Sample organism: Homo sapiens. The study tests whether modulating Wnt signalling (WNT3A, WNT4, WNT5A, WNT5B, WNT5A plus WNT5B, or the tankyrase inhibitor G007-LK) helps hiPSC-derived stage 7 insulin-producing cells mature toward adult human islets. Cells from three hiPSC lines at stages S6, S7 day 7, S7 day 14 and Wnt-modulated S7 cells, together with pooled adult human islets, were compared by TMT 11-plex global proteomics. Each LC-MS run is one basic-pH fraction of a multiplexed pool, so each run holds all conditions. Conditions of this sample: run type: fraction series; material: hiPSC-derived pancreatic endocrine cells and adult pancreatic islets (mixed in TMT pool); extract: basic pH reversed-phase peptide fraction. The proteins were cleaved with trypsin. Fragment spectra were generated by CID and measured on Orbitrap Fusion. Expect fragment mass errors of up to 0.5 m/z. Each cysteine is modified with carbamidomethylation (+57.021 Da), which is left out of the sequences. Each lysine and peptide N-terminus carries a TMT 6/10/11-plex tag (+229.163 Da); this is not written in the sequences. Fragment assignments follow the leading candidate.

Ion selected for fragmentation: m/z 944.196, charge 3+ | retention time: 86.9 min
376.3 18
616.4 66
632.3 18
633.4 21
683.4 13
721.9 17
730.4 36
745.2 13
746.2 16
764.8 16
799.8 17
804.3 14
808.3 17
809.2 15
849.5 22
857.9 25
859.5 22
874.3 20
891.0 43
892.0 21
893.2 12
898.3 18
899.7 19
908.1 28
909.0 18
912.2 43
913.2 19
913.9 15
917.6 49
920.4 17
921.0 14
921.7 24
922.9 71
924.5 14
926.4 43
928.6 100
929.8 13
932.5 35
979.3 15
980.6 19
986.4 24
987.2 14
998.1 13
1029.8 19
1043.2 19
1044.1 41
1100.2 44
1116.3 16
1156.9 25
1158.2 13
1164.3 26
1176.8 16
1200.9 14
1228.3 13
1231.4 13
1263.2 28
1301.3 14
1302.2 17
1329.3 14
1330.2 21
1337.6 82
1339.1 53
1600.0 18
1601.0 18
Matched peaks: 376.3 [y1] | 632.3 [y3] | 859.5 [y5] | 1600.0 [y12] | 979.3 [y13^2] | 1043.2 [y14^2] | 1156.9 [y16^2] | 633.4 [b3] | 746.2 [b4] | 874.3 [b5] | 616.4 [b6^2] | 764.8 [b9^2] | 808.3 [b10^2] | 857.9 [b11^2] | 1164.3 [b16^2] | 1228.3 [b17^2] | 1601.0 [y12 13C]
Peptide call: CENIQKPLSSVQENIQQK
Chance of being right: 0.99
Calculated mass: 2829.5627 Da
Share of listed intensity explained: 23%
Cleavages seen: 12 of 17
From protein: Kinesin-like protein KIF11 (KIF11, P52732)
Position in protein: 740-757
Species: Homo sapiens
Stretches of unproven order: C1-E2, P7-S9, Q12-E13, N14-I15